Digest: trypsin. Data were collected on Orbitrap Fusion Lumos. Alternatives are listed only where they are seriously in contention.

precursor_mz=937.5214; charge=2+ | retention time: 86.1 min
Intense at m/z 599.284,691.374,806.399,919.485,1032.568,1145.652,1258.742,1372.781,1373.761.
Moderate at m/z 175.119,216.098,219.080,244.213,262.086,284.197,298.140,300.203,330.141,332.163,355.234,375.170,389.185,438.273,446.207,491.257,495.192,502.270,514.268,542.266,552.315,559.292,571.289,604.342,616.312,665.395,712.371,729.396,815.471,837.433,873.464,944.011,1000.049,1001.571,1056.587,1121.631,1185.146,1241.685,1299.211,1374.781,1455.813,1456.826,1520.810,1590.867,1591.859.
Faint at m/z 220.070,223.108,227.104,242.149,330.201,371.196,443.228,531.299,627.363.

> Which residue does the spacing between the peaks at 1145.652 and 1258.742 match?
The spacing comes out at 113.090. That corresponds to leucine or isoleucine (L/I), residue mass 113.084.

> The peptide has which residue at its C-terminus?
R, arginine.

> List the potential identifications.
LGIAM(+15.99)NLILLDSLTTNR
Conf.: 99%
Other possibilities: n/a

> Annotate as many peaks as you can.
y1 at 175.119; int. TN at 216.098; int. AM(+15.99) at 219.080; int. GIA at 242.149; int. M(+15.99)N at 262.086; b3 at 284.197; int. IAM(+15.99) at 332.163; b4 at 355.234; int. M(+15.99)NL at 375.170; int. GIAM(+15.99) at 389.185; b5-CH4SO at 438.273; int. IAM(+15.99)N at 446.207; y4 at 491.257; b5 at 502.270; b6-CH4SO at 552.315; b6-NH3 at 599.284; y5 at 604.342; b6 at 616.312; b7-CH4SO at 665.395; y6 at 691.374; b7-NH3 at 712.371; b7 at 729.396; y7 at 806.399; y8 at 919.485; y9 at 1032.568; y10 at 1145.652; y11 at 1258.742; y12 at 1372.781; y13-CH4SO at 1455.813; y13-CH4SO 13C at 1456.826

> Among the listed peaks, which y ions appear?
y1, y4, y5, y6, y7, y8, y9, y10, y11 and y12.